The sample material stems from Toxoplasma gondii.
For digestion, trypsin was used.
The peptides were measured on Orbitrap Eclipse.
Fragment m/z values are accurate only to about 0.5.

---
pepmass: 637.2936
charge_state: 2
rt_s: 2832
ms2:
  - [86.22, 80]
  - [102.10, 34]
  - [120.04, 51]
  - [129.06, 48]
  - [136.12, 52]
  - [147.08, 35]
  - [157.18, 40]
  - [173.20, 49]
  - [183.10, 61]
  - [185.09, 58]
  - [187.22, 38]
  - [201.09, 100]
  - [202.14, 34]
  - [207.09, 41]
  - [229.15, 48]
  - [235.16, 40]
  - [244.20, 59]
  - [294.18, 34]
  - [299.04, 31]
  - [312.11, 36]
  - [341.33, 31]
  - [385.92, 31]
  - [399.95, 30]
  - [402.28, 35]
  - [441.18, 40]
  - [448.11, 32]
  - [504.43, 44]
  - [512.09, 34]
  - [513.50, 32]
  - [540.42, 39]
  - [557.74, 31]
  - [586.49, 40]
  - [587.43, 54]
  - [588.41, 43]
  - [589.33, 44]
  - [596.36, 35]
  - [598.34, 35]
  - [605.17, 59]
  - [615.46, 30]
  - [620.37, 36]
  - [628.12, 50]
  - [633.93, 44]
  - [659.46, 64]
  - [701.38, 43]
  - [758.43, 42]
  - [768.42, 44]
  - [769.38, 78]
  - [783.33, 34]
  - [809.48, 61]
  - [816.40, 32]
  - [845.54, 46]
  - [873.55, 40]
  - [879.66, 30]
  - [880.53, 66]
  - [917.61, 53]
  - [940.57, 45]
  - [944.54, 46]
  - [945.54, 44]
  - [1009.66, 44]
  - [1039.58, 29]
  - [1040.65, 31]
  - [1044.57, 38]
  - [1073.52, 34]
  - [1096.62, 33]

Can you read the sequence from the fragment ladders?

From precursor m/z 637.2936 and charge 2+, the neutral mass comes to 1272.573 Da.

y series, read from the C-terminus, starting from water plus a proton (19.018):
y1 147.08: +128.06 = K/Q
y2 294.18: +147.10 = a mass that would fit F, or M(+15.99)
y3 441.18: +147.00 = F
y5 659.46: +218.28 = maybe A + F, or A + M(+15.99), or M + S; order not shown
y6 758.43: +98.97 = V
y7 873.55: +115.12 = D
y8 944.54: +70.99 = A
y9 1073.52: +128.98 = E
Intact peptide (MH+) less the final y ion: 200.06 = maybe A + E, or L/I + S, or T + V; order not shown

With a proton (1.007) as the starting point, the b ladder from the N-terminus reads:
b2 201.09: +200.08 = maybe A + E, or L/I + S, or T + V; order not shown
b? 615.46: +414.37 = a gap, left open

Reading, N- to C-terminus: [gap 200.08]EADV[gap 218.28]F[gap 147.10](K/Q) (unresolved stretches are given as masses).

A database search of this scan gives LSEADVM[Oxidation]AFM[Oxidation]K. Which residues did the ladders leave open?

LS accounts for the 200.08 gap (calc. 200.116).
M[Oxidation]A accounts for the 218.28 gap (calc. 218.073).
M[Oxidation] accounts for the 147.10 gap (calc. 147.035).
Calculated mass 1272.573 Da; observed 1272.573 Da.

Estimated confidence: very strong
Assigned peaks: 147.08 y1 +K, 294.18 y2 +M[Oxidation], 441.18 y3 +F, 659.46 y5 +M[Oxidation]A, 758.43 y6 +V, 873.55 y7 +D, 944.54 y8 +A, 1073.52 y9 +E, 201.09 b2 +LS, 615.46 b6, 173.20 a2, 120.04 F immonium